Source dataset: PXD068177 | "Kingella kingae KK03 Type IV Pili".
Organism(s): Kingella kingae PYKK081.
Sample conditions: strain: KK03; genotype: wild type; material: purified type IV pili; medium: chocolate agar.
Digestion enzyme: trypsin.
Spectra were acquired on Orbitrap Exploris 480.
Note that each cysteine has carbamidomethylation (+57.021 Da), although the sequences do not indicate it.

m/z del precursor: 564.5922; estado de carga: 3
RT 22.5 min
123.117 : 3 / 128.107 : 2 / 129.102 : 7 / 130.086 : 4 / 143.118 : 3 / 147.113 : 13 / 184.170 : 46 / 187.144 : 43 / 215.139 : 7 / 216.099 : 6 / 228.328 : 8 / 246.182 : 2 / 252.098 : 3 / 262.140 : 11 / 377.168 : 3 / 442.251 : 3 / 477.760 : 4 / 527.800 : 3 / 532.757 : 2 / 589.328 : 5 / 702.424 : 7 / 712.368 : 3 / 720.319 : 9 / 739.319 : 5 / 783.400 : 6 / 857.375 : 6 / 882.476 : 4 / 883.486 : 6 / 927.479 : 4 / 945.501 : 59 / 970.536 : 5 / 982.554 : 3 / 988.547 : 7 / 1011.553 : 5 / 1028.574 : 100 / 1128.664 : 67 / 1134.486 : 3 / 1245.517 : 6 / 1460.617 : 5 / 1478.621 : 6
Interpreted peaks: 129.10 [y1-H2O+], 130.09 [y1-NH3+], 147.11 [y1+], 187.14 [a2+], 215.14 [b2+], 262.14 [y2+], 377.17 [y3+], 720.32 [y7+], 739.32 [y13++], 857.38 [y8+], 1134.49 [y10+], 1245.52 [y11-NH3+], 1460.62 [y13-NH3+]
Leading candidate: TLSQQNYHGNATDDK
Est. probability: 0.99
Modifications: none; Chemical formula: C69H106N22O28; Monoisotopic mass: 1690.7547 Da; Precursor mass error: +0.0 ppm; Cleavages seen: 7 of 14; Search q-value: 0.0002; Taxon: Kingella kingae; Measured neutral mass: 1690.755 Da; Order not shown by the fragments: T1-L2, S3-Q5, N6-Y7, G9-T12